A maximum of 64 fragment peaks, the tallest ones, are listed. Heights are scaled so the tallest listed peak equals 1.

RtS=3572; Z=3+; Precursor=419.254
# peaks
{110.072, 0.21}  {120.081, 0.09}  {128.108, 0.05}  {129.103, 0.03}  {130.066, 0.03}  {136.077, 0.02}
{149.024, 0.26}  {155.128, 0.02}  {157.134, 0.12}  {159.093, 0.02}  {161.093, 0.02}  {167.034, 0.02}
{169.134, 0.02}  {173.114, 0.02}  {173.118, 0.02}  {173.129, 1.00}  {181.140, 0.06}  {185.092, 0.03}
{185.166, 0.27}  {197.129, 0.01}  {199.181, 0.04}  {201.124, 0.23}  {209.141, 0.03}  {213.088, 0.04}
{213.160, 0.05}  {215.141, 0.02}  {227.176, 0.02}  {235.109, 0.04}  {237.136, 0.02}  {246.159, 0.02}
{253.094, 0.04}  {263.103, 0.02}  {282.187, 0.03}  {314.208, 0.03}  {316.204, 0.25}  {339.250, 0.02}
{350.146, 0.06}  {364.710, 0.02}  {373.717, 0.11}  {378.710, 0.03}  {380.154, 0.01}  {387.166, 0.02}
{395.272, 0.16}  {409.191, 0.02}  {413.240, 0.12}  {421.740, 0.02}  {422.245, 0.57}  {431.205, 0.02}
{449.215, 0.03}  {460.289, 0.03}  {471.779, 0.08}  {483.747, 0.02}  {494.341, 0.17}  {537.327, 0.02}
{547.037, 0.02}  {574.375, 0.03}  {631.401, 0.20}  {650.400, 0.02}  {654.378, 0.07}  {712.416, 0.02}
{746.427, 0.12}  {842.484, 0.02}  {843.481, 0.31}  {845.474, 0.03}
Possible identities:
* SLLVPDHVITR(+6.02) [0.99]
Chemical formula: C50[13C]6H96N16O16
Calculated monoisotopic mass: 1254.7392 Da
Bond coverage: 9 of 10
Protein: Adenylate kinase 4, mitochondrial (AK4, P27144)
Residues: 61-71
Observed mass: 1254.740 Da
Order not shown by the fragments: S1-L2
Marked peaks:
  181.140 y(1)
  282.187 y(2)
  395.272 y(3)
  494.341 y(4)
  631.401 y(5)
  316.204 y(5) 2+
  746.427 y(6)
  373.717 y(6) 2+
  843.481 y(7)
  422.245 y(7) 2+
  471.779 y(8) 2+
  201.124 b(2)
  314.208 b(3)
  364.710 y(6)-H2O 2+
  413.240 y(7)-H2O 2+
  173.129 a(2)
  169.134 int. VP-CO
  185.092 int. PD-CO
  185.166 int. LV-CO
  197.129 int. VP
  199.181 int. LL-CO
  209.141 int. HV-CO
  213.088 int. PD
  213.160 int. LV
  215.141 int. IT
  227.176 int. LL
  237.136 int. HV
  253.094 int. DH
  350.146 int. PDH
  449.215 int. VPDH
  110.072 imm. H

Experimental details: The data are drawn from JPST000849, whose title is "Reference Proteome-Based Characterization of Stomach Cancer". Source organism: Homo sapiens. Sample conditions: strain: SNU-16; material: cells; health: stomach cancer; fraction: fraction 6. The proteins underwent trypsin digestion. MS instrument: Q Exactive | fragmentation: HCD.